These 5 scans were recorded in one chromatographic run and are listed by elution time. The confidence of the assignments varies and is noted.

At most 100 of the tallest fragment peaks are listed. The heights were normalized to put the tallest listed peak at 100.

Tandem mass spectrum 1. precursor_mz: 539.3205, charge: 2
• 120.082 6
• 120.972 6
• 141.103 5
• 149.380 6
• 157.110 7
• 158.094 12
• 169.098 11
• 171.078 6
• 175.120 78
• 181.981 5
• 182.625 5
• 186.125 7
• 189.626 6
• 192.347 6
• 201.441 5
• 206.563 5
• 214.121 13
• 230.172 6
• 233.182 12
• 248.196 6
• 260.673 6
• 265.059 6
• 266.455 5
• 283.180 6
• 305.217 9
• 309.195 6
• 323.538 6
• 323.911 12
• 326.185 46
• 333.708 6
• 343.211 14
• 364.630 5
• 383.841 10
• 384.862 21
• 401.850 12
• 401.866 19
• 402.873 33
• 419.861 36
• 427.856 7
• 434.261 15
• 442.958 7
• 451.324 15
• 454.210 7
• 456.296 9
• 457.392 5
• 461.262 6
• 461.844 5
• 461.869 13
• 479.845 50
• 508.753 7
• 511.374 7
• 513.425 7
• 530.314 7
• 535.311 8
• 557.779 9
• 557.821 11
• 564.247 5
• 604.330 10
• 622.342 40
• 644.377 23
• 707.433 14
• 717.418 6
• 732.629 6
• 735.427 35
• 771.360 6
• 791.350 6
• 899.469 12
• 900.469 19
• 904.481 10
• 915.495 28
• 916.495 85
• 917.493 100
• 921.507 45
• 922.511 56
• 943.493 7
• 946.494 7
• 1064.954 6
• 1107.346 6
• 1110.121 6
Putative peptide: (+304.21)-ETSLPAR (65%); alternatively other (35%)
Peak assignments:
175.120	y1
326.185	y3-NH3
622.342	b3
735.427	b4
644.377	y6
434.261	b1
343.211	y3
707.433	a4
158.094	y1-NH3
604.330	b3-H2O
305.217	whole tag
456.296	y4
535.311	b2
157.110	y1-H2O
530.314	p-H2O^2+
717.418	b4-H2O

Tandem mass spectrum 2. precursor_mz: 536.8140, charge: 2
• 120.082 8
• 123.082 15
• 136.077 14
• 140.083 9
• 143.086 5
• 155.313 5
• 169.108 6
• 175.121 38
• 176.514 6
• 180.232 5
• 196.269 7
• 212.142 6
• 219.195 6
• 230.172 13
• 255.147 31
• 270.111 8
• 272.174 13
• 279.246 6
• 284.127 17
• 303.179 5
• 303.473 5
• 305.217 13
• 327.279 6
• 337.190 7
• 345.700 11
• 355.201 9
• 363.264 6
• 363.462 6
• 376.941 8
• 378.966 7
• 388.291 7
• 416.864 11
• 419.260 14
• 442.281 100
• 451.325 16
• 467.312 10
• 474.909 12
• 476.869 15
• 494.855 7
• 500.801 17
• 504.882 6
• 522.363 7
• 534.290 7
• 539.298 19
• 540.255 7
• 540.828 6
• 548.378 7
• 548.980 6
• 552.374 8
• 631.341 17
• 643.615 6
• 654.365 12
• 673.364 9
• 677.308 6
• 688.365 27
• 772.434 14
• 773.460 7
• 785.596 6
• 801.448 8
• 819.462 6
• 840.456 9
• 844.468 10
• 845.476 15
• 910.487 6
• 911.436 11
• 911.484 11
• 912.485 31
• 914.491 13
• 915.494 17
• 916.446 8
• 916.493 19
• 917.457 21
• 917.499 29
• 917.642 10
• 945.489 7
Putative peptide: (+304.21)-NPDGIPR (60%); alternatively other (40%)
Peak assignments:
442.281	y4
175.121	y1
255.147	y2-NH3
688.365	b4
539.298	y5-H2O
631.341	b3
419.260	b1
305.217	whole tag
272.174	y2
654.365	y6
270.111	internal PDG
801.448	b5
773.460	a5

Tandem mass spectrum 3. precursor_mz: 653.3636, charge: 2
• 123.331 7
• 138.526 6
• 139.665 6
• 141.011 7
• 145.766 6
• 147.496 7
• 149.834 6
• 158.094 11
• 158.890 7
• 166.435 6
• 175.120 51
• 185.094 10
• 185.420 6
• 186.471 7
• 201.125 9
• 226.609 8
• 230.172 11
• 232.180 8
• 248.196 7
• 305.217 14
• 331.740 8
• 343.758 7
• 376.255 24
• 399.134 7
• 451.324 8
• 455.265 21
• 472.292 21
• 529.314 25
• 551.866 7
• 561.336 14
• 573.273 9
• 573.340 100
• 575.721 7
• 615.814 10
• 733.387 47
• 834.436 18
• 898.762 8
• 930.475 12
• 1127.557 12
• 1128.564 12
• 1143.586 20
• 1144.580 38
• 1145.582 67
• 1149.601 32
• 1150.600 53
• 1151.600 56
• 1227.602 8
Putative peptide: (+304.21)-AGQGDTPSLR (80%); alternatively other (20%)
Peak assignments:
573.340	y5
175.120	y1
733.387	b5
376.255	b1
455.265	y4-NH3
472.292	y4
834.436	b6
305.217	whole tag
561.336	b3
930.475	y9
158.094	y1-NH3

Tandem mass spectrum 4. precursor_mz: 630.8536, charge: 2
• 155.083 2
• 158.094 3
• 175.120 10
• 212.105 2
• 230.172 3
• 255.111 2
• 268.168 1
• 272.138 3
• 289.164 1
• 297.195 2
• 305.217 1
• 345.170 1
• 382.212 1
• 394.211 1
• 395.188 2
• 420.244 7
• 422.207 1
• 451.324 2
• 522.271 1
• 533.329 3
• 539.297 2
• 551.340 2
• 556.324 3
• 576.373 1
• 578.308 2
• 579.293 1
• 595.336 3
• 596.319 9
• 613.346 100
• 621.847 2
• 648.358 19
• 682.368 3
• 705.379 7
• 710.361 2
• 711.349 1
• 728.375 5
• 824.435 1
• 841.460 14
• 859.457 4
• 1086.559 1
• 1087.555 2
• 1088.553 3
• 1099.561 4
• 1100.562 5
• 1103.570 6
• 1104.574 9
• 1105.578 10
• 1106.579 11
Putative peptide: (+304.21)-DSPTPLGGGR (70%); alternatively other (30%)
Peak assignments:
841.460	y9
175.120	y1
420.244	b1
705.379	b4
272.138	y3-NH3
556.324	y6
158.094	y1-NH3
539.297	y6-NH3
621.847	p-H2O^2+
289.164	y3
305.217	whole tag
824.435	y9-NH3

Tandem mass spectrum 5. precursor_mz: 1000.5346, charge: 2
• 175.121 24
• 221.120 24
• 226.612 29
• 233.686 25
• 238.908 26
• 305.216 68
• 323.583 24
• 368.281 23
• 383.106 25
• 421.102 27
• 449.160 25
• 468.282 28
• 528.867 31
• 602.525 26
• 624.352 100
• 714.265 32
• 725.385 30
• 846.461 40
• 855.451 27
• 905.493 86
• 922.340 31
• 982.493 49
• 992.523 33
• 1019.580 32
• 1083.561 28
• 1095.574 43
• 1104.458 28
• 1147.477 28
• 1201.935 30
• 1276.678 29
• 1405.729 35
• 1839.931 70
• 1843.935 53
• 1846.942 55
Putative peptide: (+304.21)-YQEQELPPSPPSAPR (90%)
Elemental formula: C83[13C]7H139N21[15N]2O28
Cleavages seen: 6 of 14
Peak assignments:
624.352	y6
905.493	y9
305.216	whole tag
982.493	b5
1095.574	b6
725.385	b3
468.282	b1
175.121	y1

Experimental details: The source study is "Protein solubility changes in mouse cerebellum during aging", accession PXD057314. The sample material stems from Mus musculus. Conditions of this sample: run type: fraction series; material: cerebellum; fraction: 42. Enzyme: trypsin. Precursors were fragmented using HCD; instrument: Orbitrap Exploris 480.